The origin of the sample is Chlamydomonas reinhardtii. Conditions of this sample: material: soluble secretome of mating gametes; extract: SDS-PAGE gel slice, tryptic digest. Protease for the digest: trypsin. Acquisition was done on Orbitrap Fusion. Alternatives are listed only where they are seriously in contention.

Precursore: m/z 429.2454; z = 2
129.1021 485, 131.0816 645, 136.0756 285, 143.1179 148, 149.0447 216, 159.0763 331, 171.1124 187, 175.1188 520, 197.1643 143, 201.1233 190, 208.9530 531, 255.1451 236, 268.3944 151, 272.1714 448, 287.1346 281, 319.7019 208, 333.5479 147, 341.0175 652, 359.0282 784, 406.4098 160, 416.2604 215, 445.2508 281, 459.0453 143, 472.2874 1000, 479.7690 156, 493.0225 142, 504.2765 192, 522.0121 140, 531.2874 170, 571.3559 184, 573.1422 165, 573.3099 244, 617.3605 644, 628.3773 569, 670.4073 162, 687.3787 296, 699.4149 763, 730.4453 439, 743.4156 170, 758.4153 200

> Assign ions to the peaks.
175.1188 (y1) | 272.1714 (y2) | 472.2874 (y4) | 571.3559 (y5) | 628.3773 (y6) | 699.4149 (y7) | 159.0763 (b2) | 287.1346 (b4) | 255.1451 (y2-NH3) | 131.0816 (a2)

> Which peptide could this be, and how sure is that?
SAAGVSLPR [almost certain, 99%]

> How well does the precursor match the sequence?
Against the calculated m/z of 429.2456, the error is -0.5 ppm.

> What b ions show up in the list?
b2 and b4.